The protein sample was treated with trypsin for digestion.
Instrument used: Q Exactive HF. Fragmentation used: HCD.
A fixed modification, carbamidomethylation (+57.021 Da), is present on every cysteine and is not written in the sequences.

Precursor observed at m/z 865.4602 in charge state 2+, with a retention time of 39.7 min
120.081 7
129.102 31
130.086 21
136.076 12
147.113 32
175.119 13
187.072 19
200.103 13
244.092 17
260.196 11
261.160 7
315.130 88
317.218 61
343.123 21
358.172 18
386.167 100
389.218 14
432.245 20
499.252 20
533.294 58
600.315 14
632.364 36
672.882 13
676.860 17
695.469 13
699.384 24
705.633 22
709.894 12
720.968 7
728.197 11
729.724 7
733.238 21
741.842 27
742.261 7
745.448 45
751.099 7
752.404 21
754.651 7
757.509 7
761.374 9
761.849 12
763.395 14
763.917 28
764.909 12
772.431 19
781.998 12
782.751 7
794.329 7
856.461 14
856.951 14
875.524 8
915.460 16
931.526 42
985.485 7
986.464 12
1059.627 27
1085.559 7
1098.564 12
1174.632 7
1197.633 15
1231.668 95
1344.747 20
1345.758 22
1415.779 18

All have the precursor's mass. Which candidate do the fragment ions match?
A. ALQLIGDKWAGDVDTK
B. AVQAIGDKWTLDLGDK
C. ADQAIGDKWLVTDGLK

Answer: C
Per candidate, the matched b and y ions number 1 for A, 2 for B and 22 for C.

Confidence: 0.99
Marked peaks:
386.167 → b4
1231.668 → y11
315.130 → b3
317.218 → y3
533.294 → y5
745.448 → y7
931.526 → y8
632.364 → y6
147.113 → y1
129.102 → y1-H2O
763.917 → y14-NH3 2+
1059.627 → y9
699.384 → y13-H2O 2+
1345.758 → y12 13C
130.086 → y1-NH3
499.252 → b5
1344.747 → y12
432.245 → y4
187.072 → b2
772.431 → y14 2+
1415.779 → y13
358.172 → a4
244.092 → int. DQ
1197.633 → b11
856.461 → precursor-H2O 2+
856.951 → precursor-NH3 2+
672.882 → y12 2+
200.103 → int. QA
1098.564 → b10
260.196 → y2
1174.632 → y10
985.485 → b9